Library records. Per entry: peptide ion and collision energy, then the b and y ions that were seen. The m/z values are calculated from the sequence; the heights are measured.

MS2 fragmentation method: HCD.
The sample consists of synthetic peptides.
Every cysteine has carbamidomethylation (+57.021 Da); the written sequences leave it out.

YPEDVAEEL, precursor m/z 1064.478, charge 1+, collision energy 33
132.102 <5> = y1
261.123 <26> = b2
390.166 <13> = b3
505.193 <100> = b4
604.261 <29> = b5
675.298 <14> = b6
804.341 <13> = b7
933.384 <12> = b8

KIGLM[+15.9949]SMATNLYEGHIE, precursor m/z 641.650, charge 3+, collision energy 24
148.060 <77> = y1
242.186 <8> = b2
261.145 <22> = y2
374.169 <14> = y6 2+
412.292 <12> = b4
424.722 <7> = b8 2+
430.711 <6> = y7 2+
455.225 <25> = y4
475.246 <16> = b9 2+
532.267 <21> = b10 2+
584.267 <49> = y5
588.809 <44> = b11 2+
670.341 <7> = b12 2+
747.331 <100> = y6
777.400 <8> = b7
848.437 <23> = b8
860.415 <24> = y7
949.485 <9> = b9
974.458 <22> = y8
1063.527 <18> = b10

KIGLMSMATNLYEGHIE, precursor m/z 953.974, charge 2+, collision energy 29
148.060 <8> = y1
242.186 <12> = b2
261.145 <9> = y2
398.203 <21> = y3
412.292 <9> = b4
455.225 <26> = y4
543.332 <10> = b5
584.267 <16> = y5
630.364 <5> = b6
747.331 <20> = y6
823.905 <100> = b15 2+
832.442 <15> = b8
860.415 <9> = y7
880.447 <52> = b16 2+
933.490 <6> = b9
974.458 <11> = y8
1075.505 <18> = y9
1146.543 <19> = y10
1160.617 <12> = b11
1277.583 <7> = y11
1323.680 <11> = b12
1364.615 <13> = y12
1452.723 <6> = b13
1509.744 <8> = b14

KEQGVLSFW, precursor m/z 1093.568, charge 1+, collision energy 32
205.097 <20> = y1
258.145 <27> = b2
352.166 <28> = y2
386.203 <36> = b3
542.293 <100> = b5
655.377 <93> = b6
742.409 <49> = b7
889.478 <82> = b8

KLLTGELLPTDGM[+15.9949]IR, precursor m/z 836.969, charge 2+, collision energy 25
175.119 <10> = y1
242.186 <6> = b2
288.203 <2> = y2
355.270 <18> = b3
456.318 <13> = b4
492.260 <31> = y4
513.340 <6> = b5
607.287 <2> = y5
642.382 <19> = b6
716.379 <9> = y13 2+
755.466 <35> = b7
772.921 <3> = y14 2+
805.387 <100> = y7
868.550 <91> = b8
918.471 <36> = y8
1031.555 <19> = y9
1160.598 <6> = y10
1181.678 <16> = b11
1217.620 <17> = y11
1318.667 <19> = y12
1431.751 <6> = y13

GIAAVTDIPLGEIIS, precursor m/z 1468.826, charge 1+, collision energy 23
242.150 <1> = b3
313.187 <1> = b4
412.255 <3> = b5
513.303 <1> = b6
518.282 <1> = y5
628.330 <13> = b7
728.419 <100> = y7
741.414 <38> = b8
838.467 <3> = b9
841.503 <8> = y8
951.551 <6> = b10
956.530 <1> = y9
1008.572 <3> = b11
1057.578 <3> = y10
1137.615 <12> = b12
1156.646 <1> = y11
1227.683 <1> = y12
1250.699 <17> = b13
1298.720 <1> = y13
1363.783 <15> = b14

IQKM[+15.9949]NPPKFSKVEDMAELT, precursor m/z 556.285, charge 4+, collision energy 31
120.066 <100> = y1
233.150 <13> = y2
242.150 <23> = b2
316.165 <1> = b5 2+
370.245 <3> = b3
477.266 <2> = b8 2+
515.282 <6> = b13 3+
517.280 <5> = b4
531.273 <2> = y14 3+
553.624 <8> = b14 3+
594.316 <2> = b10 2+
597.304 <9> = b15 3+
620.983 <18> = b16 3+
631.323 <13> = b5
663.997 <30> = b17 3+
701.692 <8> = b18 3+
707.897 <6> = b12 2+
728.376 <2> = b6
772.419 <9> = b13 2+
829.932 <6> = b14 2+
895.452 <5> = b15 2+
930.971 <9> = b16 2+
995.492 <14> = b17 2+

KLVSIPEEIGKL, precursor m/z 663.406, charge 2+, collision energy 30
132.102 <1> = y1
242.186 <17> = b2
260.197 <15> = y2
317.218 <26> = y3
341.255 <25> = b3
428.287 <9> = b4
430.302 <13> = y4
541.371 <54> = b5
559.345 <7> = y5
597.858 <2> = b11 2+
688.388 <3> = y6
785.440 <100> = y7
896.509 <17> = b8
898.524 <11> = y8
985.556 <34> = y9
1009.593 <19> = b9
1066.614 <16> = b10
1084.625 <44> = y10
1197.709 <16> = y11